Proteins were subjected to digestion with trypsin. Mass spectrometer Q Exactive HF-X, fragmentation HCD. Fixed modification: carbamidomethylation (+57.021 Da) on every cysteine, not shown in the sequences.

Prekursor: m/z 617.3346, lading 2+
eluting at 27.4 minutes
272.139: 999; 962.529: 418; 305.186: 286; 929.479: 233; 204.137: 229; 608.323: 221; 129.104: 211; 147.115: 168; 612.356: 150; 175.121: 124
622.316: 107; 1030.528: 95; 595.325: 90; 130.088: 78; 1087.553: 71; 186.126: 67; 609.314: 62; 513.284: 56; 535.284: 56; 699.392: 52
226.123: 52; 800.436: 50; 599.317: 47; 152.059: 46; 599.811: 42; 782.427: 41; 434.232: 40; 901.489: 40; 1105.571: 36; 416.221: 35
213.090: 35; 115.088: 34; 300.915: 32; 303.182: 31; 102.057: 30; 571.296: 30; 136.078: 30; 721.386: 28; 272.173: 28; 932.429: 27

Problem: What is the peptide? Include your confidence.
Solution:
#1 RN[+0.9840]GALVSTETGK, probability 0.99

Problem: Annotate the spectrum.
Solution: 102.057 (imm E) | 129.104 (y1-H2O) | 130.088 (y1-NH3) | 147.115 (y1) | 186.126 (y2-H2O) | 204.137 (y2) | 272.139 (b2) | 305.186 (y3) | 416.221 (y4-H2O) | 434.232 (y4) | 513.284 (b5) | 535.284 (y5) | 595.325 (b6-NH3) | 608.323 (precursor-H2O²⁺) | 612.356 (b6) | 622.316 (y6) | 699.392 (b7) | 721.386 (y7) | 782.427 (b8-H2O) | 800.436 (b8) | 901.489 (a9) | 929.479 (b9) | 962.529 (y10) | 1030.528 (b10) | 1087.553 (b11)

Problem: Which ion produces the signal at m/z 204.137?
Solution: The ion y2 gives the peak at m/z 204.137; it corresponds to the last 2 residues (GK), charge 1+.

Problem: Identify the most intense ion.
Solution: The m/z 272.139 peak is b2, meaning the first 2 residues (RN), charge 1+.

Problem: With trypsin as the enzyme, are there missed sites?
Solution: The missed-cleavage count is 1, with no cut after R1.